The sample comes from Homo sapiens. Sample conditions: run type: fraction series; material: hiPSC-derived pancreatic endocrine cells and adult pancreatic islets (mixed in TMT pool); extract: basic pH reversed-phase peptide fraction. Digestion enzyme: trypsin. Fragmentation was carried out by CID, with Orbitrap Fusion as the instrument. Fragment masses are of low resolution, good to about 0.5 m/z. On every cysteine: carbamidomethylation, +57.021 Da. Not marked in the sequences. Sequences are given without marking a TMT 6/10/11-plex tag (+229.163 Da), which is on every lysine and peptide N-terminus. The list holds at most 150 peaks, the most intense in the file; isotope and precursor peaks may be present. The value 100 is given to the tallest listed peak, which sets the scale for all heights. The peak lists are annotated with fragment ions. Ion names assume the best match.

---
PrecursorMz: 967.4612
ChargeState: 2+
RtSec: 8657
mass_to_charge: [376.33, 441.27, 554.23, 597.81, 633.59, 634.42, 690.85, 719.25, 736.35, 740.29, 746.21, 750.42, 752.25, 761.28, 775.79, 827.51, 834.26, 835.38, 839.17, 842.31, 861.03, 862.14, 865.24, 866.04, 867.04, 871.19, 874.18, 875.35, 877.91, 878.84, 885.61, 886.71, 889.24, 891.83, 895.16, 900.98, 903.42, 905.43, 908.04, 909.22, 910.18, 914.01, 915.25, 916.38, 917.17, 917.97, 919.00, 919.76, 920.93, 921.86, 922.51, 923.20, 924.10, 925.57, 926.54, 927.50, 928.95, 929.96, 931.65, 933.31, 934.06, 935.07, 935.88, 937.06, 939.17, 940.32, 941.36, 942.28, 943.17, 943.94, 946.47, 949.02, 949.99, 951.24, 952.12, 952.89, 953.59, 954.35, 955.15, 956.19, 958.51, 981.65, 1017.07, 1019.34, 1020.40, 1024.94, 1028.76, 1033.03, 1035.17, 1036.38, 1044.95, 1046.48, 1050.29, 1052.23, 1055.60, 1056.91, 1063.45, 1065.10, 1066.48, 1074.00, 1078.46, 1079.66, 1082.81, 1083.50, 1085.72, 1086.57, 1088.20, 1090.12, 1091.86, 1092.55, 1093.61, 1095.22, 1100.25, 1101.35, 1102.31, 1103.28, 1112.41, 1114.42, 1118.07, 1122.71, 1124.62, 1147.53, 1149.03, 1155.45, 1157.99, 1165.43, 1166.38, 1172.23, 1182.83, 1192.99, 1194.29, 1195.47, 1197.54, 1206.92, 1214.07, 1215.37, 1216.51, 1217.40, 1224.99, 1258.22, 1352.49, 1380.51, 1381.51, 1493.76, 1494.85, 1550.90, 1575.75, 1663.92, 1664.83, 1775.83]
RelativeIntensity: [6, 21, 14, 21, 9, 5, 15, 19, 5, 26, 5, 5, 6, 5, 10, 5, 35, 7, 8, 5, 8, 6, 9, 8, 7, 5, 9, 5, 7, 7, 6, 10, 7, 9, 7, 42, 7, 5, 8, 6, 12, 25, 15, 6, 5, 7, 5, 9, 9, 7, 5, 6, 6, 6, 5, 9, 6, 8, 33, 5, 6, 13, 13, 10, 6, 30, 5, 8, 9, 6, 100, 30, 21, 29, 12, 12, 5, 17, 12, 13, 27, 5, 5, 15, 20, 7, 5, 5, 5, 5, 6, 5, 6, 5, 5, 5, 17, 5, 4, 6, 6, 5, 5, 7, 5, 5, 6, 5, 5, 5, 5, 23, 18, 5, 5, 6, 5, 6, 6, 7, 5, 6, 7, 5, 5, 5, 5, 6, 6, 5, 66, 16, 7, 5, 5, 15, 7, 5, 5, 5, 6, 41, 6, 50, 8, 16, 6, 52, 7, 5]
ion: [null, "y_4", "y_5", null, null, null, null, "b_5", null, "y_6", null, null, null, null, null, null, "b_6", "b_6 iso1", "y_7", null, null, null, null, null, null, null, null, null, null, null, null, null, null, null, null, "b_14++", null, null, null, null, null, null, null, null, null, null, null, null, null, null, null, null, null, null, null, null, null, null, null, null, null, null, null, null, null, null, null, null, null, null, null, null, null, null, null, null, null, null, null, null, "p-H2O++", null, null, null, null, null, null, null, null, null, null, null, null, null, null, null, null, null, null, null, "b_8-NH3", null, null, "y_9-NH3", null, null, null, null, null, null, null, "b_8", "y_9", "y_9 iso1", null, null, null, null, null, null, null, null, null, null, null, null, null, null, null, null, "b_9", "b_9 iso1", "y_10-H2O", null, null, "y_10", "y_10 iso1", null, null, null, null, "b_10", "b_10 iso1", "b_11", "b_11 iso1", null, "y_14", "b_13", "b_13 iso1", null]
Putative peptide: ESGTDDFNVWIGLHD
Confidence: secure, 99%
Other possibilities: none close
Formula: C83[13C]4H125N20[15N]O29 | Bond coverage: 9 of 14 | Residues whose order the peaks leave open: S2-D5, F7-N8, G12-L13